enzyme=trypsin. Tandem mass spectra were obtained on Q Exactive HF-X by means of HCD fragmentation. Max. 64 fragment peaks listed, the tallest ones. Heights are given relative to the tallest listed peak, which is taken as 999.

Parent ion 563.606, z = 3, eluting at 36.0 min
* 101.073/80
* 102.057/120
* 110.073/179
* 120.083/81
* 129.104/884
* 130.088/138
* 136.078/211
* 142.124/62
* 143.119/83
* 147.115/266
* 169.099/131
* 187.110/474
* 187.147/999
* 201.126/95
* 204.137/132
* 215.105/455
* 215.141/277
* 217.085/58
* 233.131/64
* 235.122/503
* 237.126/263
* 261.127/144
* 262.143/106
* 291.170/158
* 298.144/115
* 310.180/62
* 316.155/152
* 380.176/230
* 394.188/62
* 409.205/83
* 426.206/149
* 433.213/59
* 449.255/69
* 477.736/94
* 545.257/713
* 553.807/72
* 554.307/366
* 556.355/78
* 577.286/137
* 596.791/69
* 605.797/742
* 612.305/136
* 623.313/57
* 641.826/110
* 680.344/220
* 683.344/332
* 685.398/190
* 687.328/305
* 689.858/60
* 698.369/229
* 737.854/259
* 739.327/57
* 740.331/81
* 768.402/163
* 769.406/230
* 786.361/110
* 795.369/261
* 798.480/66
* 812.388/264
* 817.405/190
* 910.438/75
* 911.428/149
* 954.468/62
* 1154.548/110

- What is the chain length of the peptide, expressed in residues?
  18 amino acid residues.

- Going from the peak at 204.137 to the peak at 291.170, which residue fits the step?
  The separation is 87.033, consistent with serine (S) at residue mass 87.032.

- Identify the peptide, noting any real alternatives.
  1) VDTYGGAAHHGGGAFSGK | 99%

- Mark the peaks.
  {"y1-H2O": 129.104, "y14^2+": 605.797, "a2": 187.110, "b2": 215.105, "y15^2+": 687.328, "y1": 147.115, "y17^2+": 795.369, "y16^2+": 737.854, "y8": 680.344, "Imm-Y": 136.078, "y9": 817.405, "Imm-H": 110.073, "y3": 291.170, "b3": 316.155, "y1-NH3": 130.088, "y13^2+": 577.286, "y2": 204.137, "b3-H2O": 298.144, "y17-H2O^2+": 786.361, "y10^2+": 477.736, "y9^2+": 409.205, "Imm-F": 120.083, "y14-H2O^2+": 596.791, "y10": 954.468}

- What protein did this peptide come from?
  S-adenosylmethionine synthase (metK, A0AB35G1F3, Leuconostoc gelidum), residues 251 to 268; number of other genes with the same peptide: 1.